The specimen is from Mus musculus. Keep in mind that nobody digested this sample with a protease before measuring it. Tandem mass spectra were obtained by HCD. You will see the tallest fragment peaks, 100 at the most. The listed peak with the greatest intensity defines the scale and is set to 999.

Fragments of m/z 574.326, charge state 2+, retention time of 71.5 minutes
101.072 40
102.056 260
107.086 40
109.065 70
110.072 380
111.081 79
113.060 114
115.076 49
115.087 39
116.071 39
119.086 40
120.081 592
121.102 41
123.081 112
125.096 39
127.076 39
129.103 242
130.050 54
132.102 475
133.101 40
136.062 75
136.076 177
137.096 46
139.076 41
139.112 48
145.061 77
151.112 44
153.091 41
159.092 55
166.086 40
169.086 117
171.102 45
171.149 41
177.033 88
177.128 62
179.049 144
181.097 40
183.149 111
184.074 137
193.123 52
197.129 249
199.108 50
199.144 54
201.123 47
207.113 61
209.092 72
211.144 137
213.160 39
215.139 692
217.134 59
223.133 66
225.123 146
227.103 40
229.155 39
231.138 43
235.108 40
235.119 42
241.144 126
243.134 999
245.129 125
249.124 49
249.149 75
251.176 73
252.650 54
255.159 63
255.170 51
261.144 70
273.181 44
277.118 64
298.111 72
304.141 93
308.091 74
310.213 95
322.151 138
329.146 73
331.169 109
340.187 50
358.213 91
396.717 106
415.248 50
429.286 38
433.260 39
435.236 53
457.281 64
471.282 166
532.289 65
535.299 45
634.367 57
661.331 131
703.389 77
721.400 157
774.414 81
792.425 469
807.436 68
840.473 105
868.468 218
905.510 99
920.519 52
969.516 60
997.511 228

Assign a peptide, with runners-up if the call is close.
{"ELLPSHPLEL": 0.99}

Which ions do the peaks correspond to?
102.06 (a1) | 110.07 (imm. H) | 132.10 (y1) | 215.14 (a2) | 225.12 (b2-H2O) | 243.13 (b2) | 261.14 (y2) | 304.14 (internal-PSH-H2O) | 322.15 (internal-PSH) | 340.19 (internal-PLE) | 396.72 (y7^2) | 435.24 (internal-LPSH) | 471.28 (y4) | 532.29 (internal-PSHPL) | 661.33 (internal-PSHPLE) | 774.41 (b7) | 792.43 (y7) | 905.51 (y8)

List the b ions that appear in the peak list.
b2 and b7.

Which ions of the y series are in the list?
y1, y2, y4, y7 and y8.

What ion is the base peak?
The peak at m/z 243.134 is b2: the first 2 residues (EL), charge 1+.